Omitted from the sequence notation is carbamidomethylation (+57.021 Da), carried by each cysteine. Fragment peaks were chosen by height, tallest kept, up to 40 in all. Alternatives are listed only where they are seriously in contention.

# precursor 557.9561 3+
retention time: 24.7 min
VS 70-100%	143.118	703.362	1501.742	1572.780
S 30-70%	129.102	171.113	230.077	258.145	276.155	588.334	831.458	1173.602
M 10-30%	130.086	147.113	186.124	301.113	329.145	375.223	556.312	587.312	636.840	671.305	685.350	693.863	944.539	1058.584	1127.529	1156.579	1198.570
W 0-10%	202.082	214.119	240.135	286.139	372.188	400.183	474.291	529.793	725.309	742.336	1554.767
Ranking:
#1 VADNVDNLKN(+0.98)NVVEK - very likely, 90%
#2 VADNVDNLKNN(+0.98)VVEK - long shot, 5%
Chemical formula: C70H118N20O27; Monoisotopic mass: 1670.8475 Da; Mass error: -0.6 ppm; Explained intensity: 94%; Cleavages seen: 14 of 14; Protein match: dolichyl-phosphate-mannose--protein mannosyltransferase (SMACR_06805, A0A8S8ZM15); Protein's organism: Sordaria macrospora; Precursor neutral mass: 1670.846 Da; Order taken from the database: none
Assigned peaks (top candidate): y1-H2O 129.102, y1-NH3 130.086, a2 143.118, y1 147.113, b2 171.113, int NV-CO 186.124, int DN-CO 202.082, int NV 214.119, int DN 230.077, a3 258.145, y2 276.155, b3 286.139, int ADN 301.113, int DNV 329.145, a4 372.188, y3 375.223, b4 400.183, y4 474.291, y9²⁺ 529.793, y10²⁺ 587.312, y5 588.334, y11²⁺ 636.840, y6-H2O 685.350, y12²⁺ 693.863, y6 703.362, y7 831.458, y8 944.539, y9 1058.584, y10-NH3 1156.579, y10 1173.602, b11 1198.570, y13 1501.742, y14-H2O 1554.767, y14 1572.780

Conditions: Source species: Sordaria macrospora. The sample: strain: R19027 (wild type); genotype: wild type; genome: PRJNA391581; material: mycelium; time: 7 days; medium: BMM liquid medium; method: trypsin digestion, pH 8. The protease here was trypsin.